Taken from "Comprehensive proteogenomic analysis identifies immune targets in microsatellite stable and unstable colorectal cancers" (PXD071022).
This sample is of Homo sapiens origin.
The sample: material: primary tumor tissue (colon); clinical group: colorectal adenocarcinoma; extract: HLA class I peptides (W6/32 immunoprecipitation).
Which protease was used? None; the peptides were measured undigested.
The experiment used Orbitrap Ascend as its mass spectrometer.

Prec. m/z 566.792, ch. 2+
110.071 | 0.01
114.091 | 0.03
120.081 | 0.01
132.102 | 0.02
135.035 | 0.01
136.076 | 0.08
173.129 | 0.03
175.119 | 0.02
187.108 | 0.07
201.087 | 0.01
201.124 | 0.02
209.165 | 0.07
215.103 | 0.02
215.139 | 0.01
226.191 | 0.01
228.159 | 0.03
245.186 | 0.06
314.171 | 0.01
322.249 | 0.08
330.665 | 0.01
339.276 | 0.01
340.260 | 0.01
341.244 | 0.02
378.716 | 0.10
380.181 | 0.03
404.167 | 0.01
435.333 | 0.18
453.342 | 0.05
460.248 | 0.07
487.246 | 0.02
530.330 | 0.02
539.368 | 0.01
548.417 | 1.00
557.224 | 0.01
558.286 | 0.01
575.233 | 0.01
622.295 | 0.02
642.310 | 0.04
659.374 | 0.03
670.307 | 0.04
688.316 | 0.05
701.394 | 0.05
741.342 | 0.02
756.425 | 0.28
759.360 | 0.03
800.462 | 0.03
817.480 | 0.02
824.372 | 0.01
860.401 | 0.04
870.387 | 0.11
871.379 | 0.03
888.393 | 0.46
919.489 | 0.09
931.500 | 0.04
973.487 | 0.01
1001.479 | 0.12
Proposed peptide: EHHNGIAELL, 99%
Molecular formula: C49H77N15O16; Matched intensity: 29%; Bonds covered: 6 of 9; Order not fixed by the main ion series: E1-H3, N4-G5
Fragment annotation:
y1	132.10
y2	245.19
b3	404.17
b5	575.23
b6	688.32
b7	759.36
b7²⁺	380.18
b8	888.39
b9	1001.48
y1-H2O	114.09
b5-H2O	557.22
b6-H2O	670.31
b7-H2O	741.34
b8-H2O	870.39
a8	860.40
a9	973.49
internal-IAE	314.17
Imm-H	110.07
Probably co-isolated: DVYPEIIER (2+), giving y1 175.12, b2 215.10, y4 530.33, y5 659.37, y6 756.43, y7 919.49